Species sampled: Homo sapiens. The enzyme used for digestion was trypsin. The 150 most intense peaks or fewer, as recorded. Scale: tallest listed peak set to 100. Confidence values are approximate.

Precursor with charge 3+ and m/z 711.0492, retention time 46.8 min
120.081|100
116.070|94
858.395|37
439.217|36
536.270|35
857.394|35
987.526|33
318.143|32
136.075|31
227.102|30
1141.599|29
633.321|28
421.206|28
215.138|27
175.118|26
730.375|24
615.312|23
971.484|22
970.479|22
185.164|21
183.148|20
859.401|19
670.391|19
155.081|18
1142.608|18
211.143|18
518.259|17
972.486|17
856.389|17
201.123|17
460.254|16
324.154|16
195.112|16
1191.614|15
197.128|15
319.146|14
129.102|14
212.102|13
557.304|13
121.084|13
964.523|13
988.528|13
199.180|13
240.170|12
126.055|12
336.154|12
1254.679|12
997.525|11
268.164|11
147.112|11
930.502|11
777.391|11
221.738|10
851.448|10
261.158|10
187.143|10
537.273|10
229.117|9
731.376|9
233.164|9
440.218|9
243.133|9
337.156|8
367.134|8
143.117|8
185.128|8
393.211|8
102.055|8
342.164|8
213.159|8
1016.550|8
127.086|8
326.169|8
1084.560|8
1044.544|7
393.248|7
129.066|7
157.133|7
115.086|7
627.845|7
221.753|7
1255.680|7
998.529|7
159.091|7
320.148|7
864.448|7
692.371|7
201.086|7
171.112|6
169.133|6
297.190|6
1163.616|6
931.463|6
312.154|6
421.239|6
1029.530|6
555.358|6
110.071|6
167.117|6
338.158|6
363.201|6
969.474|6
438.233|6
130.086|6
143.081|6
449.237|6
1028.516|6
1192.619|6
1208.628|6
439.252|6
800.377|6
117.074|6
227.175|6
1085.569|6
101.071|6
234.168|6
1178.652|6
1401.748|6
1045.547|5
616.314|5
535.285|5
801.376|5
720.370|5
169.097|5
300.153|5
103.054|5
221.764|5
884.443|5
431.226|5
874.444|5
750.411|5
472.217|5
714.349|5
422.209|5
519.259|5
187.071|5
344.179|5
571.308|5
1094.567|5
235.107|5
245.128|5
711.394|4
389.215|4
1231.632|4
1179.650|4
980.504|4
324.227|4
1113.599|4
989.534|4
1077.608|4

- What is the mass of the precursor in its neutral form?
  Take the m/z, subtract 1.00728, multiply what remains by 3, and you get 2130.126 Da.

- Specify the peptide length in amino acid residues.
  The peptide is 21 residues long.

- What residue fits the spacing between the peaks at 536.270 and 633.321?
  Spacing 97.051 -> proline (P), residue mass 97.053.

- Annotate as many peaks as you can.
  116.070 y1, 117.074 y1+i, 120.081 Imm-F, 121.084 Imm-F+i, 136.075 Imm-Y, 183.148 a2, 211.143 b2, 212.102 GPG internal, 227.102 y2-H2O, 268.164 PGI internal, 318.143 PYG internal, 319.146 PYG internal+i, 320.148 PYG internal+2i, 324.154 y3-H2O, 342.164 y3, 363.201 PPPA internal, 389.215 PPPP internal, 421.206 y4-H2O, 422.209 y4-H2O+i, 439.217 y4, 440.218 y4+i, 460.254 PPPPA internal, 472.217 PYGPG internal, 518.259 PPPPQ(deam) internal, 519.259 PPPPQ(deam) internal+i, 536.270 y5, 537.273 y5+i, 557.304 PPPPPA internal, 615.312 PPPPPQ(deam) internal, 616.314 PPPPPQ(deam) internal+i, 633.321 y6, 670.391 b7, 730.375 y7, 731.376 y7+i, 930.502 b9, 987.526 b10, 988.528 b10+i, 989.534 b10+2i, 1113.599 a12, 1141.599 b12, 1142.608 b12+i, 1254.679 b13, 1255.680 b13+i, 1401.748 b14

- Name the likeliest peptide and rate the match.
  * IPPPPPAPYGPGIFPPPPPQ(deam)P	98%

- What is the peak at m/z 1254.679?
  That peak, m/z 1254.679, is b13: the first 13 residues (IPPPPPAPYGPGI), charge 1+.

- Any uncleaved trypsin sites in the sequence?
  None were missed.